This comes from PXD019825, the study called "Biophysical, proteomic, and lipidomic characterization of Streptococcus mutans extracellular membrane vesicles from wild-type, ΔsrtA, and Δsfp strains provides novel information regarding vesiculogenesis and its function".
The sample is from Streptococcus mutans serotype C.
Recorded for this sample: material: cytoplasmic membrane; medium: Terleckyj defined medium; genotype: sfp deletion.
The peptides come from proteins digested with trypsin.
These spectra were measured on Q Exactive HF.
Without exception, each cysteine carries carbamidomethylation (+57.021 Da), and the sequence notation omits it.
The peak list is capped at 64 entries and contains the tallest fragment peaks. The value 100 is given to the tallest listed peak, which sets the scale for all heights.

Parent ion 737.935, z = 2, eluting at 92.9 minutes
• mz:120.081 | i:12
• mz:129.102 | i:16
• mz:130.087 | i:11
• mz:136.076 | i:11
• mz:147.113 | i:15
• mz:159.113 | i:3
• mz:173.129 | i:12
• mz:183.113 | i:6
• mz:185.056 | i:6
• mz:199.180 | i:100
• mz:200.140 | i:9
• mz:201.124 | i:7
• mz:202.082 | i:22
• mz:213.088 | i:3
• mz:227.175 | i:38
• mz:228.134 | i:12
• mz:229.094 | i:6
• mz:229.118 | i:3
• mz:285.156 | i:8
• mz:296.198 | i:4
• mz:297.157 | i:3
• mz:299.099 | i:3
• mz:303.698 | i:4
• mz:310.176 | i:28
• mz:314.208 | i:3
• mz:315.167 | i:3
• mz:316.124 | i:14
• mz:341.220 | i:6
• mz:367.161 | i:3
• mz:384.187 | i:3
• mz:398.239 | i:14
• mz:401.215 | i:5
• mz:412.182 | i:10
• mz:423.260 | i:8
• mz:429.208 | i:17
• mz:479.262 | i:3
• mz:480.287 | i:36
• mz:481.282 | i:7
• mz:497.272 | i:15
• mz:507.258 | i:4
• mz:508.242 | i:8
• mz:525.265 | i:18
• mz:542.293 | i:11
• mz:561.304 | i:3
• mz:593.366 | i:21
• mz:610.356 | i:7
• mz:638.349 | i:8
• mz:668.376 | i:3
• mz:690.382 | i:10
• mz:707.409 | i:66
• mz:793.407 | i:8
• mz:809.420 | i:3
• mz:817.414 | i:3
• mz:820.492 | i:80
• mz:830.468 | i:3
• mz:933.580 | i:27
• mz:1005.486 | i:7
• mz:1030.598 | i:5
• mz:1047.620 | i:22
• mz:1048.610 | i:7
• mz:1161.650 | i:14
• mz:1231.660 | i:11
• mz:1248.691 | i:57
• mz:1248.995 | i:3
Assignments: 147.113 (y1 +K); 310.176 (y2 +Y); 423.260 (y3 +L); 480.287 (y4 +G); 593.366 (y5 +L); 707.409 (y6 +N); 820.492 (y7 +I); 933.580 (y8 +L); 1047.620 (y9 +N); 1248.691 (y11 +SN); 227.175 (b2 +LL); 314.208 (b3 +S); 542.293 (b5 +NN); 129.102 (y1-H2O); 130.087 (y1-NH3); 690.382 (y6-NH3); 1030.598 (y9-NH3); 1231.660 (y11-NH3); 296.198 (b3-H2O); 525.265 (b5-NH3); 638.349 (b6-NH3); 199.180 (a2); 173.129 (int. LS-CO); 183.113 (int. LS-H2O); 200.140 (int. NL-CO); 201.124 (int. LS); 202.082 (int. SN); 228.134 (int. NL); 229.094 (int. NN); 285.156 (int. NLG); 297.157 (int. LSN-H2O); 315.167 (int. LSN); 316.124 (int. SNN); 341.220 (int. NLI); 398.239 (int. INLG); 429.208 (int. LSNN); 136.076 (imm Y)
Proposed sequence: LLSNNLINLGLYK - near certain, 99%
PTMs: none | Formula: C68H115N17O19 | Matched intensity: 83% | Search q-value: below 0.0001 | From protein: Alpha-1,4 glucan phosphorylase (glgP, A0AAX1K2T9) | Protein positions: 64-76 | Species: Streptococcus mutans | Precursor neutral mass: 1473.855 Da